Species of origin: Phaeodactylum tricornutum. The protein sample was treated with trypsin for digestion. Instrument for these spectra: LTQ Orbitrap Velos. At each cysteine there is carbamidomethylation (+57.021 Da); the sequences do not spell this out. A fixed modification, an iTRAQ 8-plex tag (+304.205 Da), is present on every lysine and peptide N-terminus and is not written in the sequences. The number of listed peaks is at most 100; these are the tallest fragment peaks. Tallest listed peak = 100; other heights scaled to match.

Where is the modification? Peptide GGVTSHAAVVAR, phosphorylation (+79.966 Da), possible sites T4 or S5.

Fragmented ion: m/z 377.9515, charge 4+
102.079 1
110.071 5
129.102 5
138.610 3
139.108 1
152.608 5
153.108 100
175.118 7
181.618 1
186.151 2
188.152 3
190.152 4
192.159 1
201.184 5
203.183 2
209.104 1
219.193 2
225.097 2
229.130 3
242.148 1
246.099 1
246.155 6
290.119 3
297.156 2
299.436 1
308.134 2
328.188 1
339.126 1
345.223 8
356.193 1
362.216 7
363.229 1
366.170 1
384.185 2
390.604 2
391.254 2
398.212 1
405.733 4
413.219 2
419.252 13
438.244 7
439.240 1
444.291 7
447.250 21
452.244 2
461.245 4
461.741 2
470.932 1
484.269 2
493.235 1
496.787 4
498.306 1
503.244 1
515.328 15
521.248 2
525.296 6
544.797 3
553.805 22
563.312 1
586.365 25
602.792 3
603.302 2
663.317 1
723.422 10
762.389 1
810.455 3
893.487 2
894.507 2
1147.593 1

The modified residue is T4: GGVT[Phospho]SHAAVVAR. Placement on T4 fits y8++ at 405.733 and y8 at 810.455; placement on S5 does not.

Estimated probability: 0.90
Runners-up: GGVTS[Phospho]HAAVVAR, probability 0.10
Fragment ions, assuming the first:
ion	m/z
imm. H	110.07
y1	175.12
int(HA)	209.10
int(SH)	225.10
y2-NH3	229.13
int(AAV)	242.15
y2	246.16
y3	345.22
y7++	362.22
y8++	405.73
b2	419.25
y4	444.29
y9-H3PO4++	447.25
b8-H3PO4++	484.27
y10-H3PO4++	496.79
y5-NH3	498.31
y5	515.33
y11-H3PO4++	525.30
y6	586.37
y7	723.42
y8	810.46
y9-H3PO4	893.49